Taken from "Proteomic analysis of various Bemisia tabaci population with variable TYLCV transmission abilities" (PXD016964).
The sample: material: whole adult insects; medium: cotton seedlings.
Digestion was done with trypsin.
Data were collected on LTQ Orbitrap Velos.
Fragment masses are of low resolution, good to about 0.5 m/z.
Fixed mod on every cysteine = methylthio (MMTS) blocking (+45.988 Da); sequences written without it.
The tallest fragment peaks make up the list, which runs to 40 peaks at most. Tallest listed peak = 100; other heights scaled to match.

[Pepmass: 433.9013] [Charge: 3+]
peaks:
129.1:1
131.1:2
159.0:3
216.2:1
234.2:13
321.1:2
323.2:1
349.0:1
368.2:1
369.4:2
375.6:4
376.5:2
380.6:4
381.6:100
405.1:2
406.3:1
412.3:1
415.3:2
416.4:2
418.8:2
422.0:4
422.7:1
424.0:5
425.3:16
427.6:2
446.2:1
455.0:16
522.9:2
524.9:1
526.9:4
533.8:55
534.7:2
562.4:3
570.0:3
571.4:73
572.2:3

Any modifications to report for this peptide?
Negative.

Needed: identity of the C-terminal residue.
Lysine, K.

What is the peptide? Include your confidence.
  SAPAKPSSKPDSK (99%)

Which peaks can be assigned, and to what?
234.2 y(2)
571.4 y(11)++
381.6 y(11)+++
159.0 b(2)
455.0 b(5)
427.6 b(9)++
533.8 b(11)++
562.4 y(11)-H2O++
418.8 b(9)-H2O++

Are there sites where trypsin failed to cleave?
There are none.

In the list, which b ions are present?
b2, b5, b9 and b11.

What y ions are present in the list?
y2 and y11.

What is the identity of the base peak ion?
What appears at m/z 381.6 is y(11)+++, namely the last 11 residues (PAKPSSKPDSK), charge 3+.